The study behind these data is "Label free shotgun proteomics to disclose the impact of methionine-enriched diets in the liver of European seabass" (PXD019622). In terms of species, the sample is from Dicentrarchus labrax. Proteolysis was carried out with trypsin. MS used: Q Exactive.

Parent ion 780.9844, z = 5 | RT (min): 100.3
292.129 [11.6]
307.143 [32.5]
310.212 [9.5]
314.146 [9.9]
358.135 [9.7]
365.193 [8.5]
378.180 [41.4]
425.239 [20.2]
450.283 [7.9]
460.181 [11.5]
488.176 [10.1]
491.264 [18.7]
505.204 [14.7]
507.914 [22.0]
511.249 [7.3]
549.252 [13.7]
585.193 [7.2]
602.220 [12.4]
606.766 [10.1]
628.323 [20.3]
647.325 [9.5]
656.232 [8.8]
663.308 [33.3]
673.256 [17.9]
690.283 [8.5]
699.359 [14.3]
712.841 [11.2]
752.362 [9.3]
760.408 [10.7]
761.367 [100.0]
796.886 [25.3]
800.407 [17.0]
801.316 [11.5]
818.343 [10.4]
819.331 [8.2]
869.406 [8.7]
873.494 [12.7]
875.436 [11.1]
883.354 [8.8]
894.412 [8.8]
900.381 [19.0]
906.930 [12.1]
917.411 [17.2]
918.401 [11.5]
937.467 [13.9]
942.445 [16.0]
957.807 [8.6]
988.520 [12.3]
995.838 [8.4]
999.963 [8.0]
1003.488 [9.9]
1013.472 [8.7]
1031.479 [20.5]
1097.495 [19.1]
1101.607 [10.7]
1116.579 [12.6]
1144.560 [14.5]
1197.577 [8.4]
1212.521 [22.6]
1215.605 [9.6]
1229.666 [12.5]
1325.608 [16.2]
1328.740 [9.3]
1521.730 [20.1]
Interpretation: GADNFNAQVIILNHPGQIN(deam)AGYAPVLDC(cam)HTAHIAC(cam)K (low); GADNFNAQ(deam)VIILNHPGQINAGYAPVLDC(cam)HTAHIAC(cam)K (very low)
Assigned peaks for the leading candidate:
292.129 int. AGY
307.143 y2
310.212 int. PVL
314.146 int. NAQ
358.135 b4
365.193 int. LNH
378.180 y3
425.239 int. PVLD
488.176 b5-NH3
491.264 y4
505.204 b5
507.914 y13 3+
511.249 int. PGQIN(deam)
549.252 y9 2+
602.220 b6-NH3
606.766 y10 2+
628.323 y5
663.308 y11 2+
673.256 b7-NH3
690.283 b7
699.359 y6
712.841 y12 2+
752.362 y13-H2O 2+
761.367 y13 2+
796.886 y14 2+
800.407 y7
801.316 b8-NH3
818.343 b8
869.406 y15-H2O 2+
900.381 b9-NH3
906.930 y16 2+
917.411 b9
937.467 y8
942.445 y17 2+
957.807 y26 3+
999.963 y18 2+
1013.472 b10-NH3
1097.495 y9
1197.577 y22 2+
1212.521 y10
1325.608 y11
1521.730 y13